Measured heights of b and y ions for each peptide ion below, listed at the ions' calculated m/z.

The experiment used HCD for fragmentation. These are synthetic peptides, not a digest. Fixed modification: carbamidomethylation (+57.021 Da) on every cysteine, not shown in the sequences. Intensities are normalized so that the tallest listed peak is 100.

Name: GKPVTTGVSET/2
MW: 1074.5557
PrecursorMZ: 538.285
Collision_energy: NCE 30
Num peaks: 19
120.066 100 y1
186.124 92 b2
249.108 12 y2
321.184 2 b7++
336.140 18 y3
370.719 2 b8++
382.245 18 b4
414.235 3 b9++
478.756 3 b10++
483.293 12 b5
492.230 3 y5
584.340 8 b6
593.278 8 y6
641.362 13 b7
694.325 11 y7
740.430 54 b8
827.462 43 b9
890.447 36 y9
956.505 57 b10

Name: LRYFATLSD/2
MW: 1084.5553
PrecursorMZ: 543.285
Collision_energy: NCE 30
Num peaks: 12
134.045 23 y1
221.077 100 y2
270.192 3 b2
334.161 6 y3
376.708 6 b6++
433.256 4 b3
476.766 7 b8++
580.324 7 b4
651.361 22 b5
752.409 69 b6
865.493 79 b7
952.525 9 b8

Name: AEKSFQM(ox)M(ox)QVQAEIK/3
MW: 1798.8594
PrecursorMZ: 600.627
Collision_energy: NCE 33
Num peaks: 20
147.113 100 y1
201.087 79 b2
260.197 79 y2
329.182 12 b3
346.174 9 b6++
389.239 12 y3
416.214 11 b4
419.692 21 b7++
460.277 39 y4
555.270 16 y9++
563.282 16 b5
588.335 63 y5
687.404 53 y6
691.341 38 b6
770.842 7 b13++
800.397 19 y13++
815.462 27 y7
838.376 13 b7
962.498 15 y8
1212.539 6 b10

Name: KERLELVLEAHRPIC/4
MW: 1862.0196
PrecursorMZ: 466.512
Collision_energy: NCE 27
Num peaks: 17
179.048 91 y1
341.676 45 y5++
377.195 100 y6++
389.185 18 y3
434.766 27 b7++
491.308 27 b8++
492.288 18 b12+++
498.258 18 y8++
535.968 9 y13+++
545.286 36 y4
547.792 27 y9++
555.830 36 b9++
562.333 45 b14+++
578.982 91 y14+++
604.334 9 y10++
682.345 18 y5
753.382 9 y6

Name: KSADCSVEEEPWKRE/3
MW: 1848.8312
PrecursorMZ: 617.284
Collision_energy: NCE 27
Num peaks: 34
148.060 2 y1
216.134 6 b2
287.171 2 b3
304.162 12 y2
325.134 2 b6++
358.198 86 y5++
374.668 2 b7++
402.198 13 b4
422.719 22 y6++
432.257 11 y3
439.190 5 b8++
487.241 16 y7++
503.711 5 b9++
551.762 10 y8++
562.229 4 b5
601.296 5 y9++
618.336 16 y4
644.812 6 y10++
649.261 18 b6
715.389 89 y5
724.827 30 y11++
748.329 22 b7
773.846 1 b13++
782.341 15 y12++
817.859 35 y13++
844.431 14 y6
861.375 100 y14++
877.372 19 b8
973.474 14 y7
1006.415 20 b9
1102.516 13 y8
1135.457 12 b10
1201.585 2 y9
1288.617 2 y10

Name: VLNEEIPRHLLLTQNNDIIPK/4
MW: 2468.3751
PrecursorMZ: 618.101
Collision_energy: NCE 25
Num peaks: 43
147.113 9 y1
213.160 39 b2
244.166 100 y2
327.203 3 b3
350.205 2 y6++
357.250 18 y3
401.228 2 b10+++
407.227 3 y7++
438.922 4 b11+++
456.245 2 b4
470.334 16 y4
471.256 6 y8++
476.617 4 b12+++
510.300 7 b13+++
521.780 5 y9++
544.796 9 b9++
552.986 3 b14+++
578.322 2 y10++
585.361 23 y5
591.000 3 b15+++
591.344 7 y15+++
601.338 21 b10++
629.015 6 b16+++
657.880 36 b11++
667.357 15 b17+++
698.372 5 b6
699.404 20 y6
714.422 26 b12++
742.746 3 b19+++
753.081 40 y19+++
764.946 15 b13++
790.776 12 y20+++
795.425 3 b7
813.446 40 y7
828.975 18 b14++
885.997 10 b15++
886.513 17 y15++
941.505 10 y8
943.018 2 b16++
1000.532 38 b17++
1042.553 9 y9
1057.074 22 b18++
1155.637 2 y10

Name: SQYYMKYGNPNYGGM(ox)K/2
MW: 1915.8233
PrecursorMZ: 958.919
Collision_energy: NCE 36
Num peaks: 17
147.113 5 y1
216.098 100 b2
294.148 4 y2
351.170 6 y3
379.161 58 b3
408.191 12 y4
542.225 9 b4
571.254 8 y5
673.265 2 b5
685.297 2 y6
782.350 17 y7
953.415 10 y9
964.423 6 b7
1021.445 1 b8
1116.478 8 y10
1135.488 5 b9
1244.573 4 y11

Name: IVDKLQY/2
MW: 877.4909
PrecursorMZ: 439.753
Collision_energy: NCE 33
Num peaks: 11
182.081 38 y1
213.160 29 b2
310.140 27 y2
328.187 5 b3
423.224 23 y3
456.282 62 b4
551.319 21 y4
569.366 8 b5
666.346 100 y5
697.424 4 b6
765.414 57 y6

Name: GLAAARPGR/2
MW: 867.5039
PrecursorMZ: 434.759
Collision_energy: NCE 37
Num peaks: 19
171.113 100 b2
175.119 34 y1
232.140 2 y2
242.150 50 b3
243.151 8 y4++
278.669 6 y5++
313.187 9 b4
314.188 13 y6++
329.193 70 y3
349.706 29 y7++
384.224 4 b5
406.248 15 y8++
485.294 2 y4
540.325 23 b6
556.331 7 y5
627.369 11 y6
637.378 3 b7
694.399 6 b8
698.406 16 y7

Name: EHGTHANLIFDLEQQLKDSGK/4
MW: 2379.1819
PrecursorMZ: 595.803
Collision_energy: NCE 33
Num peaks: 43
147.113 13 y1
204.134 8 y2
267.109 16 b2
281.622 12 b5++
291.166 37 y3
317.141 5 b6++
324.130 2 b3
374.162 45 b7++
406.193 19 y4
430.704 43 b8++
452.248 7 y8++
469.909 3 y12+++
487.246 13 b9++
516.770 8 y9++
534.288 23 y5
560.780 4 b10++
562.237 6 b5
573.312 32 y10++
618.294 25 b11++
630.825 33 y11++
633.274 5 b6
647.372 21 y6
652.678 3 y17+++
674.836 4 b12++
704.359 100 y12++
705.367 32 y19+++
739.357 5 b13++
747.317 11 b7
760.901 30 y13++
775.431 19 y7
817.443 9 y14++
860.401 17 b8
874.465 6 y15++
903.489 17 y8
909.983 2 y16++
973.485 5 b9
1032.532 14 y9
1117.545 6 b20++
1120.553 1 b10
1145.616 3 y10
1235.580 2 b11
1260.643 6 y11
1407.711 3 y12